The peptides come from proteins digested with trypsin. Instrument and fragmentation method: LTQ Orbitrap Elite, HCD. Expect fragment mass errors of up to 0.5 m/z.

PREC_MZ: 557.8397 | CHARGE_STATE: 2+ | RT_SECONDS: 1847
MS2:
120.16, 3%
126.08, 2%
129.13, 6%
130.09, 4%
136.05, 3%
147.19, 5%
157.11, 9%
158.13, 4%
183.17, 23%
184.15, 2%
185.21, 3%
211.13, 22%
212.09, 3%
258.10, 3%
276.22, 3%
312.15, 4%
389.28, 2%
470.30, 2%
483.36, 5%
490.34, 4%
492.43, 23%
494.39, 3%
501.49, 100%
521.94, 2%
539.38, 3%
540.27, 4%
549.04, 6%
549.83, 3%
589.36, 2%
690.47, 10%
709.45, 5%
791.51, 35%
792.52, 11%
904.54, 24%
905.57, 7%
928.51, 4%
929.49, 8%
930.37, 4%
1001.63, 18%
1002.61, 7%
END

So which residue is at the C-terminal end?
K (lysine).

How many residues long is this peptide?
10 residues.

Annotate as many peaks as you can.
y1 +K	147.19
y2 +E	276.22
y3 +L	389.28
y4 +T	490.34
y5 +V	589.36
y6 +T	690.47
y7 +T	791.51
y8 +L	904.54
y9 +P	1001.63
y9^2+	501.49
b2 +IP	211.13
y1-18	129.13
y2-18	258.10
y9-18^2+	492.43
b7-17	709.45
a2	183.17
parent-18^2+	549.04
y7 13C	792.52
y8 13C	905.57
y9 13C	1002.61

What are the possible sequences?
#1 IPLTTVTLEK (confidence 99%)